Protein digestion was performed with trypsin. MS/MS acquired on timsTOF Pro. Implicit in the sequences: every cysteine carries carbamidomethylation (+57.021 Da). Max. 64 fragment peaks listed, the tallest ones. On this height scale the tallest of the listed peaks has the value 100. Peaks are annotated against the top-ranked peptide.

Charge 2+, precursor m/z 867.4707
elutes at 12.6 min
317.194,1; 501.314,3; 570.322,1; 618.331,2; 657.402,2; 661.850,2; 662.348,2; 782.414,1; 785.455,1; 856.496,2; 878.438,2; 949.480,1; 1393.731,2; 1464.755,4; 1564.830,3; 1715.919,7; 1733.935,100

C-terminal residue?
Arginine (R).

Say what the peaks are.
- y3 +AAR, 317.194
- y5 +AL, 501.314
- y7 +GV, 657.402
- y8 +Q, 785.455
- y9 +A, 856.496
- y13(2+), 618.331
- y14(2+) +S, 661.850
- y15 +A, 1393.731
- y16 +A, 1464.755
- y17(2+) +V, 782.414
- b7, 570.322
- b10 +GNH, 878.438
- b11 +A, 949.480
- parent, 1733.935
- y14(2+)+i, 662.348

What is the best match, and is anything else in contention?
#1 GIVAASAGNHAQGVALAAR (confidence 0.99)

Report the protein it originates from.
threonine ammonia-lyase (Amuc_0585, B2UPE5), residues 92 to 110.